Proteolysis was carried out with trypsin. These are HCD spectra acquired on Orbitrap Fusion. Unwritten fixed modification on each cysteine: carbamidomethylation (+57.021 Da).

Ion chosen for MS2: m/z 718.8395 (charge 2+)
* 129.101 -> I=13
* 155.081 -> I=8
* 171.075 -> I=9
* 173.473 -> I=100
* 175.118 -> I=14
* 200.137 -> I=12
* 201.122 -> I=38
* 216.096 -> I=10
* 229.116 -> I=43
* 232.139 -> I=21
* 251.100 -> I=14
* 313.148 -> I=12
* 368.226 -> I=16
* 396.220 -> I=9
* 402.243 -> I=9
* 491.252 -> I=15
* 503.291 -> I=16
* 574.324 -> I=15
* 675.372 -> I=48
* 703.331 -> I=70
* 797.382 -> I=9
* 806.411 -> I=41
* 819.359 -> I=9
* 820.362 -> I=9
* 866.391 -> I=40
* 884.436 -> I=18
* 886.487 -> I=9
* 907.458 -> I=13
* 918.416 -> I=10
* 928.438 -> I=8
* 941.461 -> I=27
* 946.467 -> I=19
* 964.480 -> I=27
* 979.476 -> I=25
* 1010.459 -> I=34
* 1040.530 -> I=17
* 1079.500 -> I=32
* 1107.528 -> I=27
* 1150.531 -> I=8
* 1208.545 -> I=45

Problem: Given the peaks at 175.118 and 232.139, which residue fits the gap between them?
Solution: Gap 57.021: glycine (G), residue mass 57.021.

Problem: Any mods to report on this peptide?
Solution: No modifications to list.

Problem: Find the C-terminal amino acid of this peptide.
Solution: R (arginine).

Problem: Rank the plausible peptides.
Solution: VEEDGTMTATAVGR
Estimated confidence: 99%

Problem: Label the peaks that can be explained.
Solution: 675.372: y7, 1208.545: y12, 229.116: b2, 806.411: y8, 201.122: a2, 1079.500: y11, 964.480: y10, 232.139: y2, 946.467: y10-H2O, 503.291: y5, 574.324: y6, 175.118: y1, 907.458: y9, 402.243: y4
Probably mixed in: NSEGALYPDGTTGR (2+, m/z 719.33): 491.252: y5, 703.331: y7, 866.391: y8, 979.476: y9, 1107.528: y11